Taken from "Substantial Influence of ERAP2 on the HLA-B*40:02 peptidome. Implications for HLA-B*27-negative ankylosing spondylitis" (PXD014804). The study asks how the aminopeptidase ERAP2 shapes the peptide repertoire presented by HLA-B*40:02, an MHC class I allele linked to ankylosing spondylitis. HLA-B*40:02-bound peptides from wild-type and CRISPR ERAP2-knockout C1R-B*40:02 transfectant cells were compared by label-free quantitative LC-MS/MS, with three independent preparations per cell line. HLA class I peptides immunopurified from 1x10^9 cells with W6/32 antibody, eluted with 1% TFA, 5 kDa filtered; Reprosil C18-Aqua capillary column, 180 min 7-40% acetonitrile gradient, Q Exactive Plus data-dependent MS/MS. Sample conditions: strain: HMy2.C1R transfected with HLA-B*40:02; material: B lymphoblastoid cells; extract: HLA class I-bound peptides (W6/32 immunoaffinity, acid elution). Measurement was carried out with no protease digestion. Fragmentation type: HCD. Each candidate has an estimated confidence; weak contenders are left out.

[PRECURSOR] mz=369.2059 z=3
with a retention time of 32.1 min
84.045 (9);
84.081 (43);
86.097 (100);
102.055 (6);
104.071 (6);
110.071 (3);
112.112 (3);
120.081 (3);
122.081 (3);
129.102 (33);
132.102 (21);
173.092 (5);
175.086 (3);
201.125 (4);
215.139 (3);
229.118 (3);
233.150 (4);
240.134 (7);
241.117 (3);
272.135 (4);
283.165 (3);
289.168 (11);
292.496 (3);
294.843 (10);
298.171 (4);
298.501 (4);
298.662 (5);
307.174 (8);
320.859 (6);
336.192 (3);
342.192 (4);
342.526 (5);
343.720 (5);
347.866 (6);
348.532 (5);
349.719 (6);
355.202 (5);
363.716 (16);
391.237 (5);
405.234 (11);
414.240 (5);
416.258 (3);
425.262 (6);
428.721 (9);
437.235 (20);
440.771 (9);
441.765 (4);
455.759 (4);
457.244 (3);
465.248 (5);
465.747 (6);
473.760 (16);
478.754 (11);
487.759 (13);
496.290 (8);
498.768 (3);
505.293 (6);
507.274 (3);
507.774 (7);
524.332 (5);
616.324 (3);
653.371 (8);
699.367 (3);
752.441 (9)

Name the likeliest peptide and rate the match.
1. KEAQRIM(+15.99)TL - 99%

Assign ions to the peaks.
{"84.045": "immonium E-H2O", "84.081": "immonium K-NH3", "86.097": "immonium L/I", "102.055": "immonium E", "132.102": "y1", "215.139": "y2-H2O", "233.150": "y2", "240.134": "b2-H2O", "241.117": "b2-NH3", "298.171": "b5-H2O(2+)", "298.662": "b5-NH3(2+)", "307.174": "b5(2+)", "355.202": "b6-NH3(2+)", "363.716": "b6(2+)", "428.721": "b7-NH3(2+)", "437.235": "b7(2+)", "457.244": "b4", "478.754": "b8-H2O(2+)", "487.759": "b8(2+)"}

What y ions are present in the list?
y1 and y2.

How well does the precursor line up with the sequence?
The error is -0.2 ppm, given a calculated m/z of 369.2060.

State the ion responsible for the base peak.
That peak, m/z 86.097, is immonium L/I: the immonium ion of leucine or isoleucine.

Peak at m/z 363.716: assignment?
The ion b6(2+) accounts for m/z 363.716: the first 6 residues (KEAQRI), charge 2+.